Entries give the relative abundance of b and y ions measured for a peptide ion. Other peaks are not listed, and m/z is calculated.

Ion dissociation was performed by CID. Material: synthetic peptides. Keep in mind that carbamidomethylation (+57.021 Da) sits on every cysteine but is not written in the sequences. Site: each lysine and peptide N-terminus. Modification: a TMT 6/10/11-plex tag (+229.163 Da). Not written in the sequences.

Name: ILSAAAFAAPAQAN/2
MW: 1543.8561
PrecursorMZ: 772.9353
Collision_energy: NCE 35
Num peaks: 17
332.156 2 y(3)+
343.254 1 b(1)+
456.338 2 b(2)+
500.246 66 y(5)+
571.283 34 y(6)+
614.407 1 b(4)+
642.321 13 y(7)+
685.445 4 b(5)+
756.482 10 b(6)+
789.389 7 y(8)+
860.426 3 y(9)+
903.550 19 b(7)+
931.463 1 y(10)+
974.587 40 b(8)+
1045.624 100 b(9)+
1089.532 2 y(12)+
1213.714 2 b(11)+

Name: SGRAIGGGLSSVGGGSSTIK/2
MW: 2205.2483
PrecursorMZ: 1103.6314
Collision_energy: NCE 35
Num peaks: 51
317.202 1 b(1)+
374.224 1 b(2)+
376.276 59 y(1)+
489.360 31 y(2)+
530.325 19 b(3)+
586.833 2 b(11)++
590.407 17 y(3)+
601.362 11 b(4)+
664.878 3 b(13)++
677.440 17 y(4)+
693.389 2 b(14)++
714.446 19 b(5)+
721.899 9 b(15)++
746.912 2 y(15)++
764.472 13 y(5)+
765.415 15 b(16)++
771.467 10 b(6)+
803.454 3 y(16)++
808.931 20 b(17)++
821.493 19 y(6)+
828.489 16 b(7)+
838.973 1 y(17)++
859.455 33 b(18)++
878.514 27 y(7)+
885.510 11 b(8)+
915.997 27 b(19)++
917.023 20 y(18)++
935.536 92 y(8)+
945.534 27 y(19)++
998.594 18 b(9)+
1034.604 26 y(9)+
1085.626 100 b(10)+
1121.636 20 y(10)+
1172.658 15 b(11)+
1208.668 31 y(11)+
1271.727 37 b(12)+
1321.752 6 y(12)+
1328.748 21 b(13)+
1378.774 10 y(13)+
1385.770 14 b(14)+
1435.795 12 y(14)+
1442.791 8 b(15)+
1492.817 46 y(15)+
1529.823 11 b(16)+
1605.901 11 y(16)+
1616.855 10 b(17)+
1676.938 18 y(17)+
1717.903 14 b(18)+
1830.987 54 b(19)+
1833.039 6 y(18)+
1890.061 2 y(19)+

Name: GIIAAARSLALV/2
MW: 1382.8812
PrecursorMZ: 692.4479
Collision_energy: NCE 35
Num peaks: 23
231.170 3 y(2)+
287.192 18 b(1)+
400.276 29 b(2)+
441.790 17 b(7)++
485.306 13 b(8)++
513.360 22 b(3)+
541.848 19 b(9)++
549.356 1 y(11)++
577.366 78 b(10)++
584.397 26 b(4)+
633.908 100 b(11)++
655.434 24 b(5)+
658.425 5 y(6)+
726.471 13 b(6)+
729.462 8 y(7)+
800.499 14 y(8)+
871.536 37 y(9)+
882.572 2 b(7)+
969.604 2 b(8)+
984.620 44 y(10)+
1082.688 3 b(9)+
1097.704 9 y(11)+
1153.725 7 b(10)+

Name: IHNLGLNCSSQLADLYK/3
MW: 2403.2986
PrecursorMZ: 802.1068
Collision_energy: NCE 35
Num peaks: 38
343.254 4 b(1)+
376.276 35 y(1)+
382.734 2 b(5)++
439.276 1 b(6)++
480.313 3 b(2)+
496.298 4 b(7)++
539.339 63 y(2)+
540.319 21 y(7)++
576.313 14 b(8)++
583.835 3 y(8)++
594.356 4 b(3)+
619.829 6 b(9)++
627.351 2 y(9)++
652.423 21 y(3)+
663.345 6 b(10)++
707.440 6 b(4)+
727.375 52 b(11)++
764.462 19 b(5)+
767.450 47 y(4)+
783.917 100 b(12)++
819.435 38 b(13)++
820.929 8 y(12)++
838.487 36 y(5)+
849.440 4 y(13)++
876.949 28 b(14)++
877.546 64 b(6)+
905.982 4 y(14)++
933.491 88 b(15)++
951.571 13 y(6)+
963.004 2 y(15)++
991.589 4 b(7)+
1015.022 64 b(16)++
1031.533 3 y(16)++
1079.630 14 y(7)+
1151.619 2 b(8)+
1166.662 3 y(8)+
1253.694 3 y(9)+
1325.683 1 b(10)+

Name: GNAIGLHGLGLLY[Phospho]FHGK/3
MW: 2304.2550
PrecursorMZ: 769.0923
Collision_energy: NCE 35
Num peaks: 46
285.682 2 y(3)++
287.192 2 b(1)+
359.216 16 y(4)++
376.276 80 y(1)+
401.235 5 b(2)+
433.297 73 y(2)+
446.764 22 b(7)++
472.272 45 b(3)+
475.274 61 b(8)++
480.731 18 y(5)++
531.817 29 b(9)++
537.273 30 y(6)++
560.327 100 b(10)++
570.356 50 y(3)+
585.356 33 b(4)+
593.815 14 y(7)++
616.869 61 b(11)++
622.326 28 y(8)++
642.377 36 b(5)+
673.411 62 b(12)++
678.868 18 y(9)++
707.378 38 y(10)++
717.424 89 y(4)+
755.461 91 b(6)+
794.926 71 b(13)++
832.450 12 y(12)++
860.961 23 y(13)++
868.460 44 b(14)++
892.520 33 b(7)+
917.503 13 y(14)++
936.990 59 b(15)++
949.542 25 b(8)+
953.021 6 y(15)++
960.454 35 y(5)+
965.501 38 b(16)++
1010.043 9 y(16)++
1062.626 20 b(9)+
1073.538 39 y(6)+
1119.647 9 b(10)+
1186.622 7 y(7)+
1232.731 5 b(11)+
1243.644 13 y(8)+
1345.815 4 b(12)+
1356.728 6 y(9)+
1413.749 8 y(10)+
1588.845 5 b(13)+

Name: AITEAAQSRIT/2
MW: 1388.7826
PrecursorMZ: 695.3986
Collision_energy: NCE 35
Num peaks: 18
301.207 15 b(1)+
338.193 1 y(6)++
414.291 12 b(2)+
476.283 4 y(4)+
515.339 7 b(3)+
579.327 100 b(9)++
604.341 2 y(5)+
635.869 40 b(10)++
644.382 49 b(4)+
675.378 6 y(6)+
715.419 16 b(5)+
746.416 25 y(7)+
786.456 15 b(6)+
875.458 6 y(8)+
914.514 12 b(7)+
976.506 25 y(9)+
1001.547 3 b(8)+
1089.590 15 y(10)+